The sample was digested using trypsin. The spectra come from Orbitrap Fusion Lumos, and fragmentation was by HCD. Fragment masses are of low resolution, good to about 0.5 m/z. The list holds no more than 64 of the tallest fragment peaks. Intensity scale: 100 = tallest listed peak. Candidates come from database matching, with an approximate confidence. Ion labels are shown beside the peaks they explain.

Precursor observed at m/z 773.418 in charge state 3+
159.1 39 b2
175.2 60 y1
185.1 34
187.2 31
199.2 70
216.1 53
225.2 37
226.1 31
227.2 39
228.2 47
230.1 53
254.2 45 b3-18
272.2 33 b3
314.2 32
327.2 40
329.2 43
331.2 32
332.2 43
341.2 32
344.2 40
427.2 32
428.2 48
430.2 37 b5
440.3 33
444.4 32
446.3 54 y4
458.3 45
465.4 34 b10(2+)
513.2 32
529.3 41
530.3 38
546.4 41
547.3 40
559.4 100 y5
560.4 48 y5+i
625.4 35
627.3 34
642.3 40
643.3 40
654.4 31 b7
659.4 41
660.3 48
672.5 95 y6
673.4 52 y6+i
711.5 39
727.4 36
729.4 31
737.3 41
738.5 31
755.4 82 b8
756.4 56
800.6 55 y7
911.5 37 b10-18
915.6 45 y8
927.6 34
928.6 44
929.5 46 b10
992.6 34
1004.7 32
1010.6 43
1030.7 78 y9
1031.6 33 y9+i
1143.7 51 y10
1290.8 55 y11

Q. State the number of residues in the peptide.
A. Peptide length = 22 residues.

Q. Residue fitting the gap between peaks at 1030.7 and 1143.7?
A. The interval measures 113.0 and matches leucine or isoleucine (L/I), residue mass 113.1.

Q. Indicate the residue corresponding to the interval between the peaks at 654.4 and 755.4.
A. The gap is 101.0, which matches threonine (T), residue mass 101.0.

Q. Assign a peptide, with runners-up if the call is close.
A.
- GTLASHSTSSVFLDDKLLASIR (confidence 99%)

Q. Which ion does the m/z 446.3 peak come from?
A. Peak at m/z 446.3, assigned y4: the last 4 residues (ASIR), charge 1+.

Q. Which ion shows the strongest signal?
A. The m/z 559.4 peak is y5, meaning the last 5 residues (LASIR), charge 1+.

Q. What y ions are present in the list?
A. y1, y4, y5, y6, y7, y8, y9, y10 and y11.

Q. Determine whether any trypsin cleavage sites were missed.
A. Yes, 1; the enzyme did not cut after K16.